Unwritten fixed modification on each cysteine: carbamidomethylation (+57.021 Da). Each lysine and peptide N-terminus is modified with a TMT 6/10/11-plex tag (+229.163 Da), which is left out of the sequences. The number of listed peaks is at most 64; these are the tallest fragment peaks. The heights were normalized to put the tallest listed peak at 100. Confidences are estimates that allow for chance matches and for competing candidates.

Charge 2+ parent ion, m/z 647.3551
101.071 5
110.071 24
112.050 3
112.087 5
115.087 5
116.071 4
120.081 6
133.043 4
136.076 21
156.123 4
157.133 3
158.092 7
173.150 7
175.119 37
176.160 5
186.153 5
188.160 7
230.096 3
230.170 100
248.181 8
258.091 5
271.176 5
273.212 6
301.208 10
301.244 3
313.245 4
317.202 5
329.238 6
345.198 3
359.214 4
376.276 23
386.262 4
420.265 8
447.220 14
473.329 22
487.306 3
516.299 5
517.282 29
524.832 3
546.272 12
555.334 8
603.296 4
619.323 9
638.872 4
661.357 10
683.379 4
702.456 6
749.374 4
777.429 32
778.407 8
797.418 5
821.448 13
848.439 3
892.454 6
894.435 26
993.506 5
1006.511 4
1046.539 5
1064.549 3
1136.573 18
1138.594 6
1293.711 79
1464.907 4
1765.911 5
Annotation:
  112.087 imm R-NH3
  158.092 y1-NH3
  175.119 y1
  230.170 intact tag
  271.176 y2-NH3
  273.212 a1
  301.208 b1
  517.282 b3
  749.374 b5
  777.429 y7
  848.439 b6
  892.454 y8
  993.506 y9
  1006.511 b8
  1293.711 parent
Peptide call: ATN[Deamidated]MTVSAIR - 99%
Theoretical neutral mass: 1292.6961 Da | Backbone bonds with an ion: 7 of 9 | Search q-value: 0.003 | Taxon: Homo sapiens

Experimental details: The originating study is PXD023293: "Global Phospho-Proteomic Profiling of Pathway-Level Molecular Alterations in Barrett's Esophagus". Biological source: Homo sapiens. Recorded for this sample: material: esophageal biopsy; multiplexed: Barrett's esophagus, paired adjacent normal and non-Barrett's control biopsies. Cleaved with trypsin. Instrument = Q Exactive HF-X. Fragments with a clear isotope pattern were recalculated as singly charged ions.